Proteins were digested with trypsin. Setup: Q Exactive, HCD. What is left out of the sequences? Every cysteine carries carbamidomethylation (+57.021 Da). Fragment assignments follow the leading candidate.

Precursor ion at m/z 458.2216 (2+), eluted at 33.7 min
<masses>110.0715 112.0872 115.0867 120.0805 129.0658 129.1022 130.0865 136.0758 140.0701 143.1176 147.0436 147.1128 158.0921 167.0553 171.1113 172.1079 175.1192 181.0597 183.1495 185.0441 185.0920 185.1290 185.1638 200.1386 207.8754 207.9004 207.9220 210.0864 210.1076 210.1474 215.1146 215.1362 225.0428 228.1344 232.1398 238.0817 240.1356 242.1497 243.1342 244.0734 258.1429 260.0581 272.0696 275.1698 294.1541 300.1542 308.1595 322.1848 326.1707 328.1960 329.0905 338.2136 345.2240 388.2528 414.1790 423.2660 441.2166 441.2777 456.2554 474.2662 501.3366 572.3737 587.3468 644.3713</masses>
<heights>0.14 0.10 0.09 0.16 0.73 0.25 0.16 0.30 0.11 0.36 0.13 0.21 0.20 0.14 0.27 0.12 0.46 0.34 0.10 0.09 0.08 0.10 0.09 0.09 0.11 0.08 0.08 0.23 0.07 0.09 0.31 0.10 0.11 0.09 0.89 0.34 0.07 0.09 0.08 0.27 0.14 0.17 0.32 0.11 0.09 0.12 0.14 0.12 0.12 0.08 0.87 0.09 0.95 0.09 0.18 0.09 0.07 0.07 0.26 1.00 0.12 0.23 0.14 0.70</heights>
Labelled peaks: 112.0872 is R-17 immonium; 143.1176 is int. GL-28; 158.0921 is y1-17; 171.1113 is int. GL; 175.1192 is y1; 215.1146 is y2-17; 232.1398 is y2; 243.1342 is int. LE; 244.0734 is a2; 272.0696 is b2; 300.1542 is int. GLE; 328.1960 is y3-17; 329.0905 is b3; 345.2240 is y3; 456.2554 is y4-18; 474.2662 is y4; 587.3468 is y5; 644.3713 is y6
Sequence: [Gln->pyro-Glu]-QCGLEIGR
Posterior probability: 99%
Formula: C37H62N12O13S
Theoretical neutral mass: 914.4280 Da
Matched intensity: 52%
Cleavages seen: 6 of 7
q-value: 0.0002
Precursor neutral mass: 914.429 Da